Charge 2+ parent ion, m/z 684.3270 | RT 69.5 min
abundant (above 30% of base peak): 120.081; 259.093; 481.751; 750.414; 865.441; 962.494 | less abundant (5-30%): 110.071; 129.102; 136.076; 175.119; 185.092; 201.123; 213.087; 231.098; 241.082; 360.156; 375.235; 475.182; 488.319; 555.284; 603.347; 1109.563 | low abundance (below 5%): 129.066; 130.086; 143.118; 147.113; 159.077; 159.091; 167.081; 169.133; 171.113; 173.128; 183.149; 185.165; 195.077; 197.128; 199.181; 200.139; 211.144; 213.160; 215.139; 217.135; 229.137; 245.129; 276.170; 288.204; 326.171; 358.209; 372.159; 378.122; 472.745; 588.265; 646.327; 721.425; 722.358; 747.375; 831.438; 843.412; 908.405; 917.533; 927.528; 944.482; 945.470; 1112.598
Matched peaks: 175.12 [y1 +R] | 288.20 [y2 +L] | 375.24 [y3 +S] | 488.32 [y4 +L] | 603.35 [y5 +D] | 750.41 [y6 +F] | 865.44 [y7 +D] | 962.49 [y8 +P] | 481.75 [y8^2+] | 1109.56 [y9 +F] | 555.28 [y9^2+] | 259.09 [b2 +EE] | 358.21 [y3-NH3] | 944.48 [y8-H2O] | 945.47 [y8-NH3] | 472.75 [y8-H2O^2+] | 241.08 [b2-H2O] | 231.10 [a2] | 173.13 [int(LS-CO)] | 185.09 [int(PD-CO)] | 201.12 [int(LS)] | 213.09 [int(PD)] | 217.14 [int(FP-CO)] | 245.13 [int(FP)] | 360.16 [int(FPD)] | 475.18 [int(PDFD)] | 588.27 [int(PDFDL)] | 120.08 [immonium F]
Suggested sequence: EEFPDFDLSLR, 0.99
Modifications: none
Elemental formula: C62H90N14O21
Calculated mass: 1366.6405 Da
Protein: S1 RNA-binding domain-containing protein (GQ588_12010, A0A857DJ43)
Location: 416-426
Neutral mass: 1366.639 Da

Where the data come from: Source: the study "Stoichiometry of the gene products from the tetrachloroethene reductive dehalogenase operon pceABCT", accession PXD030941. The sample was sourced from Dehalobacter restrictus. Digestion was done with trypsin. Instrument: Orbitrap Exploris 480; fragmentation: HCD.